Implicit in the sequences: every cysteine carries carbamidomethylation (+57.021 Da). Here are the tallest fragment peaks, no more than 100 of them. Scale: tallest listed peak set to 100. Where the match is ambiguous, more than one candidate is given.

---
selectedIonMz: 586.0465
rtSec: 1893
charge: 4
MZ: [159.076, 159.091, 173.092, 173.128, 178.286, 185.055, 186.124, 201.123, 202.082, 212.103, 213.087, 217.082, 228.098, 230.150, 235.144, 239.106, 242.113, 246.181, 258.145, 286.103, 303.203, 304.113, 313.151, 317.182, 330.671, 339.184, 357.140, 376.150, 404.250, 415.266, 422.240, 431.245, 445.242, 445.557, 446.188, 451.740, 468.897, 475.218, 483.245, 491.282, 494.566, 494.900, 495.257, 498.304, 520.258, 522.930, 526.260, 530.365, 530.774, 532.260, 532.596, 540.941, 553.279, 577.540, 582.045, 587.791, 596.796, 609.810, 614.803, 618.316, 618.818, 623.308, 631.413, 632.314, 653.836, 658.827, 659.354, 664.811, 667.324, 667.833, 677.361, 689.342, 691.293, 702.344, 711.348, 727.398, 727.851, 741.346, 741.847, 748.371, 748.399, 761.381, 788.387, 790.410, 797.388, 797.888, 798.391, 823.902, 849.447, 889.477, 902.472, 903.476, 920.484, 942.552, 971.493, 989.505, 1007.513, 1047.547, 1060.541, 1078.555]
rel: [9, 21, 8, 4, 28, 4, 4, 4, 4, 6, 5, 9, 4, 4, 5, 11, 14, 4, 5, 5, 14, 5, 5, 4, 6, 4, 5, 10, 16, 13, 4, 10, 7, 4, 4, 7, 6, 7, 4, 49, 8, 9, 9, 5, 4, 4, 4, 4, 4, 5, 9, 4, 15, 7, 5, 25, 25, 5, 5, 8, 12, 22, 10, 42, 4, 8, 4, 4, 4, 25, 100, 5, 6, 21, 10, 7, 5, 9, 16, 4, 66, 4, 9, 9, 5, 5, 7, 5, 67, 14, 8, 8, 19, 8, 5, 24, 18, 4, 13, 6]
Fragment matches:
677.361,y6
849.447,y8
748.399,y7
491.282,y5
632.314,b12++
596.796,b11++
587.791,b11-H2O++
667.833,b13++
989.505,y10-H2O
623.308,b12-H2O++
159.091,immonium W
702.344,b14-H2O++
920.484,y9
1007.513,y10
404.250,y4
553.279,b10++
889.477,b8
303.203,y3
415.266,b4
1060.541,y11-H2O
618.818,y13++
376.150,int(PDY)
711.348,b14++
788.387,b16-H2O++
159.076,int(TG)
790.410,b7
495.257,y10-H2O++
217.082,int(TD)
658.827,b13-H2O++
903.476,y9-H2O M+1
902.472,y9-H2O
173.092,int(AT)
798.391,b16++ M+2
445.242,b8++
475.218,int(PDYV)
451.740,y9-H2O++
691.293,int(PDYVTD)
330.671,y6-NH3++
1078.555,y11
797.888,b16++ M+1
304.113,int(TDS)
286.103,int(TDS-H2O)
213.087,int(PD)
258.145,int(TGV)
823.902,b17-H2O++
797.388,b16++
609.810,y13-H2O++
445.557,b13+++
201.123,int(VT)
339.184,y6++
530.774,y11-H2O++
230.150,b2
186.124,int(GK)
246.181,y2
667.324,y14-H2O++
173.128,int(VT-CO)
659.354,y6-H2O
Ranked matches:
* KTGKPDYVTDSAASATAWSTGVK - almost certain, 99%
Modified residues: none
Elemental formula: C102H161N27O36
Calculated monoisotopic mass: 2340.1598 Da
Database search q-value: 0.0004
Residues whose order the peaks leave open: K1-T2, G3-K4, P5-Y7, T9-D10, V22-K23

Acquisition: The sample was obtained from Escherichia coli. Recorded for this sample: run type: fraction series; strain: K12; material: affinity pull-down eluate from cell lysate; genotype: SPA-tagged yacL; treatment: anti-FLAG pull-down, bait YacL; extract: sulfo-SDA crosslinked tryptic peptides, peptide size exclusion fraction; fraction: SEC fraction 09. Digested with trypsin. The instrument used was Orbitrap Fusion Lumos.